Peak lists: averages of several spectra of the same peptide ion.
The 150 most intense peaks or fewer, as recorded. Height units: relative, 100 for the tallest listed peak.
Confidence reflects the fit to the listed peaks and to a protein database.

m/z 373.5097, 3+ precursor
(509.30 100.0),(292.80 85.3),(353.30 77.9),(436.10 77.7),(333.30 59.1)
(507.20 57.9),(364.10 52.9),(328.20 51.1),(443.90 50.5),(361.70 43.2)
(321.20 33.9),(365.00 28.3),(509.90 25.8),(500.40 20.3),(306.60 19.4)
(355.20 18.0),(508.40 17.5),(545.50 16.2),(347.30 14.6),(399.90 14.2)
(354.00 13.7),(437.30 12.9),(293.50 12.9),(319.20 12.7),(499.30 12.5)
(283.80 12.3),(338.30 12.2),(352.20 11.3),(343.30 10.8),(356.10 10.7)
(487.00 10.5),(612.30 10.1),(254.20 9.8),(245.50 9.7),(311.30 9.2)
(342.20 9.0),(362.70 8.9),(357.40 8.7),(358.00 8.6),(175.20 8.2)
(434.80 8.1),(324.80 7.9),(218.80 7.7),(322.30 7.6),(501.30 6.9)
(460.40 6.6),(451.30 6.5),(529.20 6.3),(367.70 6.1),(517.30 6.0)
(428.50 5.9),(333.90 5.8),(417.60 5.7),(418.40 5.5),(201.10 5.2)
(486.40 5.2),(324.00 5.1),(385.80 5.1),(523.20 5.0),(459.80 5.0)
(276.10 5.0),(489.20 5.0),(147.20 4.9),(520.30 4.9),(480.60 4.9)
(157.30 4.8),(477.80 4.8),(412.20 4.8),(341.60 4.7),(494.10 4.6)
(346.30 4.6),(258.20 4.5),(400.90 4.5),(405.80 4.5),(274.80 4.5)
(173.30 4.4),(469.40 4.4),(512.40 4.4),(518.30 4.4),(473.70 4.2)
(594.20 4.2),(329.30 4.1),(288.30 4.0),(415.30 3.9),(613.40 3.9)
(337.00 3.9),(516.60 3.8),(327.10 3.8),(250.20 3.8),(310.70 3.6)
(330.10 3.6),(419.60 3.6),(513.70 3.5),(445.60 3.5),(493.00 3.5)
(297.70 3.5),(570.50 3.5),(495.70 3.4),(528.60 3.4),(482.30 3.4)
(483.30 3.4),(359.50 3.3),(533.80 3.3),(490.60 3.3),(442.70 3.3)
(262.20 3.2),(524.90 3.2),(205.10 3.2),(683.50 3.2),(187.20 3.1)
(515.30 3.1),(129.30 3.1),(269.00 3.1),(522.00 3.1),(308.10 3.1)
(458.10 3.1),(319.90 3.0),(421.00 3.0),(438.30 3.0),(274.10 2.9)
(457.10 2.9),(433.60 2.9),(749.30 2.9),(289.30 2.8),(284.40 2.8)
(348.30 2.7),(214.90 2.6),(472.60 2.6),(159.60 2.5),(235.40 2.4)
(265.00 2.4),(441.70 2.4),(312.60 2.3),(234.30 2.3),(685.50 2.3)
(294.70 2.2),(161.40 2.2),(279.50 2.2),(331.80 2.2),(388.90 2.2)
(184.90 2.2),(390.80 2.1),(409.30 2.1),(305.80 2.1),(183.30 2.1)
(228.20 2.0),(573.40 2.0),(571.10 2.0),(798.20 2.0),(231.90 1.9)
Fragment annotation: 147.20 -> y1, 321.20 -> y3, 436.10 -> y4, 507.20 -> y5, 254.20 -> y5++, 443.90 -> y8++, 509.30 -> y9++, 499.30 -> b4, 612.30 -> b5, 306.60 -> b5++, 798.20 -> b7, 399.90 -> b7++, 487.00 -> b9++, 500.40 -> y9-H2O++, 352.20 -> b3-H2O, 333.30 -> b6-H2O++, 342.20 -> b6++ or a3, 437.30 -> y4 isotope, 508.40 -> y5 isotope, 613.40 -> b5 isotope
Proposed sequence: TMHEIADSSK [0.99]
Modifications: none | Calculated monoisotopic mass: 1117.5074 Da | Matched intensity: 36% | Cleavages seen: 7 of 9 | From protein: Methyl-accepting chemotaxis protein II (tar, P07017) | Protein positions: 348-357

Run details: Organism of origin: Escherichia coli. For these spectra the fragmentation method was CID. Expect fragment mass errors of up to 0.5 m/z.